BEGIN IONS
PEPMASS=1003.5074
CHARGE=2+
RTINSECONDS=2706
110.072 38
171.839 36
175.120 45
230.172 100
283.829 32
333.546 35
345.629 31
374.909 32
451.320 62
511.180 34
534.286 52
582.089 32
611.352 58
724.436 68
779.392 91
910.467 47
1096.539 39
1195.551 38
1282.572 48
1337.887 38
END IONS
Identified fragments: y1 451.32 | y2 611.35 | y3 724.44 | b3 534.29 | b6 779.39 | b10 1282.57
Rank 1: (+304.21)-GGDGTSMWADLC(+57.02)K(+304.21)
Certainty: fairly high
Modified residues: a TMTpro tag on the N-terminus, carbamidomethylation on C12 and a TMTpro tag on K13 | Monoisotopic mass: 2004.9894 Da | Mass error: +5.4 ppm | Bonds covered: 5 of 12 | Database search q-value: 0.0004

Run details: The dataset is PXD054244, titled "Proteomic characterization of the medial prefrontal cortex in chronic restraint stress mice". Organism(s): Mus musculus. The protease used was trypsin. The instrument used was Orbitrap Fusion Lumos.